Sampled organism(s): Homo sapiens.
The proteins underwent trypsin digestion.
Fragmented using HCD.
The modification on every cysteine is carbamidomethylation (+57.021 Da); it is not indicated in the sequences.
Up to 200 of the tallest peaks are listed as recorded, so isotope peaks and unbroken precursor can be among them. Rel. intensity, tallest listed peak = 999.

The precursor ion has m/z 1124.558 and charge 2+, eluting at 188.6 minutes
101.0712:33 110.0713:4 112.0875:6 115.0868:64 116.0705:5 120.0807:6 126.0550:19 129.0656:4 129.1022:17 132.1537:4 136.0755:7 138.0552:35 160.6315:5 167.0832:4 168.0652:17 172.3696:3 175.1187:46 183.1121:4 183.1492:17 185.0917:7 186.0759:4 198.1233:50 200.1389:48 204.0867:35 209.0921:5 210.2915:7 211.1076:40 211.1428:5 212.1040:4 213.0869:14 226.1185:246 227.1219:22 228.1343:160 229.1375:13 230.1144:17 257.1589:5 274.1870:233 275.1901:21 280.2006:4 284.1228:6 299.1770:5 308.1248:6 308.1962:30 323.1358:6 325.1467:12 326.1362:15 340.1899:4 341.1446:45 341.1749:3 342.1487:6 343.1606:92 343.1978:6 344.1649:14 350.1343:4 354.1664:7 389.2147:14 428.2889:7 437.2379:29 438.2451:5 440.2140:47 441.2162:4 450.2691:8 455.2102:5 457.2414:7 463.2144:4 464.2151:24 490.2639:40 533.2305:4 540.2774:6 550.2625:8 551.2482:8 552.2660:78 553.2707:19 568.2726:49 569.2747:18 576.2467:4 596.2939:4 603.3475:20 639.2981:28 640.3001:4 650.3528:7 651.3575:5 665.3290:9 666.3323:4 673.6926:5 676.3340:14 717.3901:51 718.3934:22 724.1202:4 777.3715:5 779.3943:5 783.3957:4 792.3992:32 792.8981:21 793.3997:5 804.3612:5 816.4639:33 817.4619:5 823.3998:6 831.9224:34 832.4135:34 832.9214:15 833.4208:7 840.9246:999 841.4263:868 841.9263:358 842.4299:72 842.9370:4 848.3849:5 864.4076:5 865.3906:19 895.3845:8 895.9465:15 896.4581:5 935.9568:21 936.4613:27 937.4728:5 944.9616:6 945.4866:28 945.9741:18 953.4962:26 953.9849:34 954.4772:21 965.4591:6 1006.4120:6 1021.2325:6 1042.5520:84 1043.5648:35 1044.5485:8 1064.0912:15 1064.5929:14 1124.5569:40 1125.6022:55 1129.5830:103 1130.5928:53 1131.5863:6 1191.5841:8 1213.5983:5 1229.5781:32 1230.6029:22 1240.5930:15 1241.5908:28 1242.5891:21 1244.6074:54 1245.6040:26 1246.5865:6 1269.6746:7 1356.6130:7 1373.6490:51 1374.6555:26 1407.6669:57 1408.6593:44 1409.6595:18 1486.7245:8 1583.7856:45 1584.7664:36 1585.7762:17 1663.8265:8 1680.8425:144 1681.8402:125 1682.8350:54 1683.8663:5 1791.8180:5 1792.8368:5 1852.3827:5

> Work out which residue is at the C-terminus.
Arginine [R].

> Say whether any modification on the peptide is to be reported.
None to report.

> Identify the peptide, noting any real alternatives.
1) NLDPQPPIEDSPEVNITDVR: 99%

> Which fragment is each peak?
| m/z | ion |
|---|---|
| 840.9246 | y15++ |
| 841.4263 | y15++ 13C |
| 841.9263 | y15++ 13C2 |
| 226.1185 | internal PQ |
| 274.1870 | y2 |
| 228.1343 | b2 |
| 1680.8425 | y15 |
| 1681.8402 | y15 13C |
| 1129.5830 | y10 |
| 343.1606 | b3 |
| 1042.5520 | y9 |
| 552.2660 | internal PPIED |
| 842.4299 | y15++ 13C3 |
| 1682.8350 | y15 13C2 |
| 1244.6074 | y11 |
| 1130.5928 | y10 13C |
| 717.3901 | y6 |
| 1373.6490 | y12 |
| 198.1233 | internal PQ-CO |
| 568.2726 | b5 |
| 200.1389 | a2 |
| 440.2140 | b4 |
| 175.1187 | y1 |
| 341.1446 | internal DPQ |
| 1583.7856 | y14 |
| 490.2639 | y4 |
| 211.1076 | b2-NH3 |
| 1124.5569 | p++ |
| 832.4135 | y15-NH3++ |
| 831.9224 | y15-H2O++ |
| 101.0712 | Imm-Q |
| 816.4639 | y7 |
| 792.3992 | y14++ |
| 308.1962 | internal PPI |
| 437.2379 | internal PPIE |
| 639.2981 | internal PPIEDS |
| 1374.6555 | y12 13C |
| 1245.6040 | y11 13C |
| 227.1219 | internal PQ 13C |
| 718.3934 | y6 13C |
| 792.8981 | y14++ 13C |
| 275.1901 | y2 13C |
| 603.3475 | y5 |
| 553.2707 | internal PPIED 13C |
| 569.2747 | b5 13C |
| 183.1492 | internal PI-CO |
| 895.9465 | y16-H2O++ |
| 832.9214 | y15-NH3++ 13C |
| 326.1362 | b3-NH3 |
| 344.1649 | b3 13C |
| 389.2147 | y3 |
| 213.0869 | internal DP |
| 229.1375 | b2 13C |
| 325.1467 | b3-H2O |
| 665.3290 | b6 |
| 550.2625 | b5-H2O |
| 1486.7245 | y13 |
| 1663.8265 | y15-NH3 |
| 551.2482 | b5-NH3 |
| 833.4208 | y15-NH3++ 13C2 |
| 185.0917 | internal SP |
| 342.1487 | internal DPQ 13C |
| 1131.5863 | y10 13C2 |
| 944.9616 | y17-NH3++ |
| 540.2774 | a5 |
| 112.0875 | Imm-R-NH3 |
| 455.2102 | internal PIED |
| 817.4619 | y7 13C |
| 793.3997 | y14++ 13C2 |
| 211.1428 | internal PI |
| 257.1589 | y2-NH3 |
| 438.2451 | internal PPIE 13C |
| 640.3001 | internal PPIEDS 13C |
| 441.2162 | b4 13C |
| 783.3957 | y14-H2O++ |
| 167.0832 | internal SP-H2O |
| 666.3323 | b6 13C |

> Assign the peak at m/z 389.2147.
Ion y3 is the peak at m/z 389.2147: the last 3 residues (DVR), charge 1+.

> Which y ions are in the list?
y1, y2, y3, y4, y5, y6, y7, y9, y10, y11, y12, y13, y14 and y15.

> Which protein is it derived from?
Transketolase-like protein 1 (TKTL1, P51854), residues 257 to 276.

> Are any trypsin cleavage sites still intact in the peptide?
None.